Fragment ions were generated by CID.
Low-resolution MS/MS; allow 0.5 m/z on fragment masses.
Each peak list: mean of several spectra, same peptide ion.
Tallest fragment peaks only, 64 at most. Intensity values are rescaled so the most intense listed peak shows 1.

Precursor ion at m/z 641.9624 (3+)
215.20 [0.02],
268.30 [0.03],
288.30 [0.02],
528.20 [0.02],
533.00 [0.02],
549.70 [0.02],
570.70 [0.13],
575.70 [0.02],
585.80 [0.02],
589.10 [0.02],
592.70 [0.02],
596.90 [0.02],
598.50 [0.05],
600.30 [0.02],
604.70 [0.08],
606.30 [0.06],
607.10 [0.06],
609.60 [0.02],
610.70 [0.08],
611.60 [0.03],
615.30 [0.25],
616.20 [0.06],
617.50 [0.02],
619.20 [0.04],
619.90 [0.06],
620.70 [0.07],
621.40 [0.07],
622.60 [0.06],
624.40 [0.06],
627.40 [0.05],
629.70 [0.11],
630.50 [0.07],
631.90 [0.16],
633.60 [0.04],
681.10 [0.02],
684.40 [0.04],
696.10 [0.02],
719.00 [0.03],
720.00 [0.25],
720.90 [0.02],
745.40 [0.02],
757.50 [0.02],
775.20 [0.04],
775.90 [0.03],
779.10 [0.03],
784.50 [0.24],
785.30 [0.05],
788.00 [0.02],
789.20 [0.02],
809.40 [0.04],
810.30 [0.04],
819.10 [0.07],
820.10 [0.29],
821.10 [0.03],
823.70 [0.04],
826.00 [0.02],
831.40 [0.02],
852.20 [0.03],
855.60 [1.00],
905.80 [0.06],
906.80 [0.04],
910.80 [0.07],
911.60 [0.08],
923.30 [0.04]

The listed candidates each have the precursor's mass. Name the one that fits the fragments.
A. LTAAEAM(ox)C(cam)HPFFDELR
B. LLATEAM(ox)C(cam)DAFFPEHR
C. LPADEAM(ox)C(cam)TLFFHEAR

Final answer: A, LTAAEAM(ox)C(cam)HPFFDELR.

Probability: 0.99
Ion assignments:
y2 288.30
y9++ 610.70
y10++ 684.40
y11++ 720.00
y12++ 784.50
y13++ 820.10
y14++ 855.60
y14+++ 570.70
y15+++ 604.70
b2 215.20